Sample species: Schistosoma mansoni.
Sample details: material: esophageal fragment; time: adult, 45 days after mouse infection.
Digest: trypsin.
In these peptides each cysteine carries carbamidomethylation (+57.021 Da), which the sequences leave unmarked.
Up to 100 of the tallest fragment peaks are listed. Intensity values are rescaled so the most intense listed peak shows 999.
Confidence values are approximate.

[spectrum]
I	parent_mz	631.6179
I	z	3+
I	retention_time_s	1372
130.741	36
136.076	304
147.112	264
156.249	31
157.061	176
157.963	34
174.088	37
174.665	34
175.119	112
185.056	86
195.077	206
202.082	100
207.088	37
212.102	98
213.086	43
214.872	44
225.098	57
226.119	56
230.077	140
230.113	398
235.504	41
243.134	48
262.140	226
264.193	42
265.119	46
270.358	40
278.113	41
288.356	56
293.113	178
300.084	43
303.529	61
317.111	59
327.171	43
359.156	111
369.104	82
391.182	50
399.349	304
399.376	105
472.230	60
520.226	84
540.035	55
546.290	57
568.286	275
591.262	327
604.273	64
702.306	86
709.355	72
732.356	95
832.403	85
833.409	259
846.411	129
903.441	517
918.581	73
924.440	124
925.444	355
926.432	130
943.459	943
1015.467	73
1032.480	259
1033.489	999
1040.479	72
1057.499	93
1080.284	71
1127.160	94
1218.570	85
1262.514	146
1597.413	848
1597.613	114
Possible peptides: {"SNDNYELNPNKNNNDK": "very high, 99%"}
Calculated monoisotopic mass: 1891.8296 Da
Error: +1.2 ppm
Matched intensity: 34%
Backbone bonds with an ion: 10 of 15
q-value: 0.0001
Protein match: Neuroendocrine protein 7B2 (A0A3Q0KHK1)
Residues: 119-134
Taxon: Schistosoma mansoni
Observed mass: 1891.832 Da
Peak assignments: 943.459 -> y8, 925.444 -> y8-H2O, 136.076 -> imm(Y), 568.286 -> internal PNKNN, 147.112 -> y1, 262.140 -> y2, 926.432 -> y8-NH3, 846.411 -> y7, 359.156 -> y3-NH3, 202.082 -> b2, 732.356 -> y6, 1057.499 -> y9, 702.306 -> b12^2, 185.056 -> b2-NH3, 1040.479 -> y9-NH3, 604.273 -> y5, 472.230 -> y8^2, 317.111 -> b3, 300.084 -> b3-NH3, 174.088 -> a2